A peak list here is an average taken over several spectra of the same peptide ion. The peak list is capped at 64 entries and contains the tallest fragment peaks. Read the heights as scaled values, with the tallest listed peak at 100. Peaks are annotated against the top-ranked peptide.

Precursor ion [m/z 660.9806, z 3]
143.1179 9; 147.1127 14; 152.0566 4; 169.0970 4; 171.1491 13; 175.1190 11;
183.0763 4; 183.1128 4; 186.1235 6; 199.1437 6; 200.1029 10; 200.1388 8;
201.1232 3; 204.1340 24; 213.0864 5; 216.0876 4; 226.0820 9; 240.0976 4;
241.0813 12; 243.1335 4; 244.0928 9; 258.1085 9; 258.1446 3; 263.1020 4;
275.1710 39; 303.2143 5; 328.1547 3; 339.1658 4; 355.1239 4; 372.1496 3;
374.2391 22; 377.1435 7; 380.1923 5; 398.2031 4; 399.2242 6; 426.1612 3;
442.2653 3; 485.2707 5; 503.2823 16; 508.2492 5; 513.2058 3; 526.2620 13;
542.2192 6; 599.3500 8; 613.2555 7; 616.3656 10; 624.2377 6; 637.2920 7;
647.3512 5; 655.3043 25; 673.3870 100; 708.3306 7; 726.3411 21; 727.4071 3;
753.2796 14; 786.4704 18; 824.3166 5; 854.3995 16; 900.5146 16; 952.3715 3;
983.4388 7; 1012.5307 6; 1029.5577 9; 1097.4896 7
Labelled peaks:
m/z 673.3870: y7
m/z 275.1710: y3
m/z 655.3043: p-17^3
m/z 204.1340: y2
m/z 374.2391: y4
m/z 726.3411: b8-98
m/z 786.4704: y8
m/z 854.3995: b9-98
m/z 900.5146: y9
m/z 503.2823: y5
m/z 147.1127: y1
m/z 753.2796: b7
m/z 526.2620: b6-98
m/z 616.3656: y6
m/z 200.1029: AQ internal
m/z 1029.5577: y10
m/z 244.0928: EN internal
m/z 226.0820: EN-18 internal
m/z 143.1179: a2
m/z 258.1085: QE internal
m/z 200.1388: a3
m/z 983.4388: b10-98
m/z 1097.4896: b11-98
m/z 399.2242: GLEV internal
m/z 186.1235: y2-18
m/z 624.2377: b6
m/z 1012.5307: y10-17
m/z 824.3166: b8
m/z 485.2707: y5-18
m/z 398.2031: b5-98
m/z 243.1335: LE internal
m/z 240.0976: QE-18 internal
m/z 952.3715: b9
m/z 372.1496: QEN internal
m/z 258.1446: y3-17
ID: IGGS(ph)TQEAQENIGLEVAGK [65%]; alternatively IGGST(ph)QEAQENIGLEVAGK [30%]
Positional isomers that this scan does not fully resolve.
From protein: D-3-phosphoglycerate dehydrogenase (serA, P0A9T0); Protein positions: 293-311; Taxon: Escherichia coli

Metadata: The sample was sourced from Escherichia coli. Fragmentation | HCD.